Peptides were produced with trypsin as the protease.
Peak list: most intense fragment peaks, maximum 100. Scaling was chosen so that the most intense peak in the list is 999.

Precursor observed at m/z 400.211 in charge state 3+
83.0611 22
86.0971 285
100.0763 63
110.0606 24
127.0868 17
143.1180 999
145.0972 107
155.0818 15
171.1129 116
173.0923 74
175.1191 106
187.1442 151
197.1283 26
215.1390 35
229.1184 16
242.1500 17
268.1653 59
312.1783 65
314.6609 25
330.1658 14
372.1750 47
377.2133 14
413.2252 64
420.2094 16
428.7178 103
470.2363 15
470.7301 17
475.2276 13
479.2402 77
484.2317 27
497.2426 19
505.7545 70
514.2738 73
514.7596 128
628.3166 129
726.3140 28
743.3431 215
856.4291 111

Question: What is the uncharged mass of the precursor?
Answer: 1197.611 Da. Working: subtract the proton mass 1.00728 from the m/z, then multiply by 3.

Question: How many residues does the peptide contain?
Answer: Peptide length = 11 residues.

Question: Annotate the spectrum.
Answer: 175.1191: y1+ +R, 312.1783: y2+ +H, 413.2252: y3+ +T, 514.2738: y4+ +T, 628.3166: y5+ +N, 314.6609: y5++, 743.3431: y6+ +D, 372.1750: y6++, 856.4291: y7+ +L, 428.7178: y7++, 479.2402: y8++ +T, 514.7596: y9++ +A, 171.1129: b2+ +GI, 242.1500: b3+ +A, 497.2426: y4-NH3+, 726.3140: y6-NH3+, 470.2363: y8-H2O++, 470.7301: y8-NH3++, 505.7545: y9-H2O++, 143.1180: a2+, 145.0972: internal-AT-CO, 155.0818: internal-AT-H2O, 173.0923: internal-AT, 187.1442: internal-TL-CO, 197.1283: internal-TL-H2O, 215.1390: internal-TL, 229.1184: internal-LD, 330.1658: internal-TLD, 86.0971: imm. L/I

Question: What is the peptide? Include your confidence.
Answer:
#1 GIATLDNTTHR	99%

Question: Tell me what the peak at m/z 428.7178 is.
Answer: Identity of m/z 428.7178: y7++ - the last 7 residues (LDNTTHR), charge 2+.